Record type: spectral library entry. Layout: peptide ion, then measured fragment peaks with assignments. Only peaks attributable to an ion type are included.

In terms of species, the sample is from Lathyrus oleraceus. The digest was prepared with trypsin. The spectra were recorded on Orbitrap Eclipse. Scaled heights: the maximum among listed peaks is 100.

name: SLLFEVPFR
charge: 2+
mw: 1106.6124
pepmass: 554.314
mz_values: [86.096, 120.081, 173.128, 175.119, 201.123, 233.165, 261.161, 277.117, 314.208, 402.215, 419.241, 518.310, 629.342, 647.352, 794.421, 907.505]
intensity_values: [26, 24, 100, 9, 33, 22, 9, 7, 14, 16, 30, 36, 4, 62, 99, 60]
label: ["imm(L/I)", "imm(F)", "a2", "y1", "b2", "int LF-CO", "int LF", "int FE", "b3", "y3-NH3", "y3", "y4", "y5-H2O", "y5", "y6", "y7"]
Posterior probability: 99%

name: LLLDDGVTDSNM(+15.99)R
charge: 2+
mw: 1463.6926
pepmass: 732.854
mz_values: [175.119, 183.113, 199.180, 201.123, 227.176, 229.118, 272.124, 288.083, 340.260, 342.203, 344.146, 387.152, 401.167, 436.201, 455.288, 457.230, 459.233, 523.230, 552.304, 574.259, 609.325, 610.765, 619.771, 627.334, 638.257, 675.306, 721.290, 722.280, 739.304, 774.375, 831.395, 838.372, 895.394, 946.422, 992.410, 1010.420, 1061.448, 1107.437, 1125.446, 1174.532, 1220.526, 1238.531]
intensity_values: [5, 4, 100, 4, 71, 6, 4, 5, 5, 8, 12, 7, 8, 3, 6, 5, 17, 26, 2, 10, 3, 3, 4, 2, 19, 42, 3, 2, 93, 10, 34, 14, 46, 27, 2, 34, 49, 6, 62, 39, 4, 42]
label: ["y1", "int VT-H2O", "a2", "int VT", "b2", "int LD", "int DGV", "int DDG", "b3", "int LLD", "int LDD", "int DDGV", "int LDDG", "y3", "b4", "int LLDD", "y4-CH4SO", "y4", "b5-H2O", "y5-CH4SO", "b6-H2O", "y11-H2O++", "y11++", "b6", "y5", "y6-CH4SO", "y6-H2O", "y6-NH3", "y6", "y7-CH4SO", "y8-CH4SO", "y7", "y8", "y9-CH4SO", "y9-H2O", "y9", "y10-CH4SO", "y10-H2O", "y10", "y11-CH4SO", "y11-H2O", "y11"]
Posterior probability: 99%

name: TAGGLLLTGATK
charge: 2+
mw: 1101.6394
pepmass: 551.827
mz_values: [84.081, 86.096, 129.102, 130.086, 145.097, 147.113, 173.092, 212.103, 215.139, 228.135, 230.114, 248.161, 269.125, 287.135, 299.172, 319.198, 341.219, 372.225, 376.220, 382.209, 400.220, 477.268, 495.293, 513.306, 542.819, 572.341, 590.351, 685.421, 703.435, 816.519, 873.541, 912.550, 930.561, 1001.599]
intensity_values: [6, 13, 9, 4, 100, 7, 32, 5, 3, 6, 7, 7, 4, 10, 4, 4, 6, 8, 16, 8, 7, 31, 6, 3, 3, 4, 44, 3, 53, 11, 16, 5, 94, 8]
label: ["imm(K-NH3)", "imm(L/I)", "y1-H2O", "y1-NH3", "a2", "y1", "b2", "b3-H2O", "int LT", "int GGL", "b3", "y2", "b4-H2O", "b4", "int AGGL", "y3", "int GGLL", "a5", "y4", "b5-H2O", "b5", "y5", "b6-H2O", "b6", "parent-H2O++", "y6-H2O", "y6", "y7-H2O", "y7", "y8", "y9", "y10-H2O", "y10", "y11"]
Posterior probability: 99%